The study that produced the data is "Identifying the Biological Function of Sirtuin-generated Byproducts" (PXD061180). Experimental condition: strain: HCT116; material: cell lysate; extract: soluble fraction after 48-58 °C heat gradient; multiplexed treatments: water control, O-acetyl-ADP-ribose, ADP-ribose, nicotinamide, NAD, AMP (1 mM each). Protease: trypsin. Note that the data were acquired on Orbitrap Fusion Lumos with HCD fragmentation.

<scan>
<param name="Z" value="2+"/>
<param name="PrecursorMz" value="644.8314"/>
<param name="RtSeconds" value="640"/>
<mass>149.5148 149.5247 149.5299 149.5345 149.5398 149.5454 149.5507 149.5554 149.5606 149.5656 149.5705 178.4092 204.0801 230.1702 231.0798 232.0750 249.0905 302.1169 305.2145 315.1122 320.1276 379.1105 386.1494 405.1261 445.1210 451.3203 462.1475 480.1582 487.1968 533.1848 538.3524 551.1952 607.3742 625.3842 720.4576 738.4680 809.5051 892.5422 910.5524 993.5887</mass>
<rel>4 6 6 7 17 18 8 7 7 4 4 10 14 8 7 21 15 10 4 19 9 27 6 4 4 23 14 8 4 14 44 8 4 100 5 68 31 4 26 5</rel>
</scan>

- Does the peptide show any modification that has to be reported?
  Yes. What should be reported: carbamidomethylation on C1, oxidation on M3 and a TMTpro tag on K9.

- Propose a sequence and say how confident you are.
  C[Carbamidomethyl]AM[Oxidation]TALSSK[TMTpro] [confident]

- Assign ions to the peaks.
  625.38 = y3, 738.47 = y4, 538.35 = y2, 809.51 = y5, 379.11 = b3, 910.55 = y6, 451.32 = y1, 232.08 = b2, 315.11 = b3-CH4SO, 249.09 = int M[Oxidation]T, 533.18 = b5-H2O, 204.08 = a2, 462.15 = b4-H2O, 302.12 = int AM[Oxidation]T-H2O, 320.13 = int AM[Oxidation]T, 480.16 = b4, 551.20 = b5, 231.08 = int M[Oxidation]T-H2O, 993.59 = y7-CH4SO, 720.46 = y4-H2O, 607.37 = y3-H2O, 487.20 = b5-CH4SO, 892.54 = y6-H2O, 305.21 = intact tag

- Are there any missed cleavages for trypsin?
  None were missed.

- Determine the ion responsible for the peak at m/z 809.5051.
  m/z 809.5051 is identified as y5, representing the last 5 residues (ALSSK), charge 1+.